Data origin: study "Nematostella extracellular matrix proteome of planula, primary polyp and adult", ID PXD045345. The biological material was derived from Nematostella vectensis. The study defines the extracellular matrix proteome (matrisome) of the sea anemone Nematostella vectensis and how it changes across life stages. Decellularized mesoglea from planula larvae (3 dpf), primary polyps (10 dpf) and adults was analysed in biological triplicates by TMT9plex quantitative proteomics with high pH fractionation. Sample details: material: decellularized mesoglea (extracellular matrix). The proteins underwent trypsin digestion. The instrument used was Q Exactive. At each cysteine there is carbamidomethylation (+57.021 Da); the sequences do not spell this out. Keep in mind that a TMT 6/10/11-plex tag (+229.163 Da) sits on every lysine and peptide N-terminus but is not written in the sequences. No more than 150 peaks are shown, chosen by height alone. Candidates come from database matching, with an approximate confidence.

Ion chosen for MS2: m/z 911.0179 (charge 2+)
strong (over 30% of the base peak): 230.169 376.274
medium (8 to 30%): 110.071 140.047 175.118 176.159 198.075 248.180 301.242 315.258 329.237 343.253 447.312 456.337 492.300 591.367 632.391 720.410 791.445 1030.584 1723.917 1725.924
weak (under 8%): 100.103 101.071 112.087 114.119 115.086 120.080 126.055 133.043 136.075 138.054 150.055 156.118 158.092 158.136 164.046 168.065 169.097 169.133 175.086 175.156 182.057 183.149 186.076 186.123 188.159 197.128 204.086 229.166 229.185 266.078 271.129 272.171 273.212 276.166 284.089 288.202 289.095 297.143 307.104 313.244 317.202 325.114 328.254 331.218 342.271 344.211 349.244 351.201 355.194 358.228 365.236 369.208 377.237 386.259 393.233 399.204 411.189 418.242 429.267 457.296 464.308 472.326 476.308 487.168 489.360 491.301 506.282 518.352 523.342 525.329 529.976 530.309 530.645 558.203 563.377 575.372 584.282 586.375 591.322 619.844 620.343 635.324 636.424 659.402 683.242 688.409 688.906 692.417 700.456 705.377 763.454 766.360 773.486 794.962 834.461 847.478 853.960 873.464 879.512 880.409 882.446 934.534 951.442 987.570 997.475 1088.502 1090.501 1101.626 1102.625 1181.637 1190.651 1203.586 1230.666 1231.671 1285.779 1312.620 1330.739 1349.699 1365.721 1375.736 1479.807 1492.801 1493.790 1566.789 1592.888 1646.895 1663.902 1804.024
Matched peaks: 230.169 [tag ion], 376.274 [y1], 329.237 [b1], 720.410 [b4], 492.300 [b2], 1030.584 [y8], 791.445 [b5], 301.242 [a1], 632.391 [y5], 591.367 [b3], 447.312 [y2], 834.461 [y6], 136.075 [Imm-Y], 575.372 [y4], 563.377 [a3], 518.352 [y3], 464.308 [a2], 1101.626 [y9], 399.204 [internal PVW[Oxidation]], 987.570 [b7], 692.417 [a4], 1230.666 [y10], 584.282 [internal PVW[Oxidation]GGA], 1492.801 [y12], 763.454 [a5]
ID: VYVEAPVW[Oxidation]GGAAK
Match confidence: 90%
Also possible: none close
Formula: C80[13C]8H135N17[15N]2O22; Explained intensity: 43%; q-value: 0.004; Neutral mass: 1820.021 Da; Order not fixed by the main ion series: P6-V7